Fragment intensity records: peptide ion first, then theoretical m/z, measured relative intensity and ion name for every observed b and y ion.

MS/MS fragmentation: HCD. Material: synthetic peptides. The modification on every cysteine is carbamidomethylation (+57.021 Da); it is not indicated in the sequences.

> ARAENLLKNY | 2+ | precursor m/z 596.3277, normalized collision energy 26
#1 pk 182.081 13 "y1+"
#2 pk 228.146 3 "b2+"
#3 pk 271.638 1 "b5++"
#4 pk 296.124 60 "y2+"
#5 pk 299.183 1 "b3+"
#6 pk 328.180 6 "b6++"
#7 pk 384.722 3 "b7++"
#8 pk 424.219 38 "y3+"
#9 pk 428.225 6 "b4+"
#10 pk 448.769 11 "b8++"
#11 pk 505.791 100 "b9++"
#12 pk 537.303 6 "y4+"
#13 pk 542.268 7 "b5+"
#14 pk 650.387 1 "y5+"
#15 pk 655.352 23 "b6+"
#16 pk 764.430 1 "y6+"
#17 pk 768.436 73 "b7+"
#18 pk 896.531 47 "b8+"
#19 pk 964.510 1 "y8+"

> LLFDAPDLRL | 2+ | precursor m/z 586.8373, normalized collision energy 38
#1 pk 132.102 2 "y1+"
#2 pk 227.175 29 "b2+"
#3 pk 288.203 26 "y2+"
#4 pk 307.187 6 "y5++"
#5 pk 401.287 100 "y3+"
#6 pk 489.271 1 "b4+"
#7 pk 516.314 7 "y4+"
#8 pk 613.367 40 "y5+"
#9 pk 684.404 83 "y6+"
#10 pk 799.431 37 "y7+"
#11 pk 946.499 56 "y8+"
#12 pk 1059.583 8 "y9+"

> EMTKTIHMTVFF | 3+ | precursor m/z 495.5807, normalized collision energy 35
#1 pk 166.086 100 "y1+"
#2 pk 261.090 13 "b2+"
#3 pk 313.155 19 "y2+"
#4 pk 362.138 3 "b3+"
#5 pk 421.215 26 "b7++"
#6 pk 486.736 6 "b8++"
#7 pk 537.260 15 "b9++"
#8 pk 591.281 3 "b5+"
#9 pk 704.365 4 "b6+"
#10 pk 841.424 18 "b7+"
#11 pk 972.464 2 "b8+"
#12 pk 1073.512 3 "b9+"

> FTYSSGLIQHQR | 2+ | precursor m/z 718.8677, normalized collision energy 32
#1 pk 175.119 16 "y1+"
#2 pk 249.123 39 "b2+"
#3 pk 303.178 23 "y2+"
#4 pk 397.735 2 "y6++"
#5 pk 412.187 4 "b3+"
#6 pk 426.246 5 "y7++"
#7 pk 440.236 35 "y3+"
#8 pk 469.762 14 "y8++"
#9 pk 499.219 3 "b4+"
#10 pk 513.278 24 "y9++"
#11 pk 568.295 58 "y4+"
#12 pk 594.810 40 "y10++"
#13 pk 643.272 2 "b6+"
#14 pk 645.333 20 "y11++"
#15 pk 681.379 50 "y5+"
#16 pk 756.356 4 "b7+"
#17 pk 794.463 18 "y6+"
#18 pk 851.485 63 "y7+"
#19 pk 869.440 1 "b8+"
#20 pk 938.517 73 "y8+"
#21 pk 997.499 1 "b9+"
#22 pk 1025.549 100 "y9+"
#23 pk 1134.558 2 "b10+"
#24 pk 1188.612 61 "y10+"
#25 pk 1262.616 1 "b11+"
#26 pk 1289.660 6 "y11+"

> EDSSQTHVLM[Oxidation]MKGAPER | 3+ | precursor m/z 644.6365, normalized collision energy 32
#1 pk 175.119 37 "y1+"
#2 pk 245.077 22 "b2+"
#3 pk 329.188 6 "y6++"
#4 pk 401.214 15 "y3+"
#5 pk 468.225 5 "y8++"
#6 pk 472.251 7 "y4+"
#7 pk 524.768 18 "y9++"
#8 pk 529.273 100 "y5+"
#9 pk 574.302 20 "y10++"
#10 pk 642.831 39 "y11++"
#11 pk 657.368 21 "y6+"
#12 pk 693.355 47 "y12++"
#13 pk 757.384 17 "y13++"
#14 pk 788.408 18 "y7+"
#15 pk 800.900 37 "y14++"
#16 pk 844.416 26 "y15++"
#17 pk 901.930 14 "y16++"
#18 pk 1048.528 15 "y9+"

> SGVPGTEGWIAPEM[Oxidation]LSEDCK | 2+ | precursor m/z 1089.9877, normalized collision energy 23
#1 pk 147.113 1 "y1+"
#2 pk 244.129 1 "b3+"
#3 pk 307.143 3 "y2+"
#4 pk 398.203 1 "b5+"
#5 pk 422.170 1 "y3+"
#6 pk 499.251 2 "b6+"
#7 pk 551.213 1 "y4+"
#8 pk 628.294 4 "b7+"
#9 pk 638.245 2 "y5+"
#10 pk 685.315 2 "b8+"
#11 pk 751.329 1 "y6+"
#12 pk 871.394 7 "b9+"
#13 pk 898.365 1 "y7+"
#14 pk 968.427 100 "y17++"
#15 pk 984.479 14 "b10+"
#16 pk 1017.961 3 "y18++"
#17 pk 1055.516 14 "b11+"
#18 pk 1124.460 21 "y9+"
#19 pk 1195.497 19 "y10+"
#20 pk 1281.611 1 "b13+"
#21 pk 1308.581 5 "y11+"
#22 pk 1494.660 1 "y12+"
#23 pk 1551.682 2 "y13+"
#24 pk 1680.724 1 "y14+"

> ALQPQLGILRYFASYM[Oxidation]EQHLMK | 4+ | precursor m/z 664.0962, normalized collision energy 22
#1 pk 147.113 1 "y1+"
#2 pk 185.128 14 "b2+"
#3 pk 313.187 20 "b3+"
#4 pk 591.768 1 "y9++"
#5 pk 611.632 1 "y14+++"
#6 pk 627.286 1 "y10++"
#7 pk 649.327 1 "y15+++"
#8 pk 651.382 1 "b6+"
#9 pk 668.334 5 "y16+++"
#10 pk 706.029 1 "y17+++"
#11 pk 708.404 1 "b7+"
#12 pk 748.715 1 "y18+++"
#13 pk 781.066 100 "y19+++"
#14 pk 823.752 16 "y20+++"
#15 pk 836.424 1 "b21+++"
#16 pk 1001.997 1 "y16++"
#17 pk 1058.540 1 "y17++"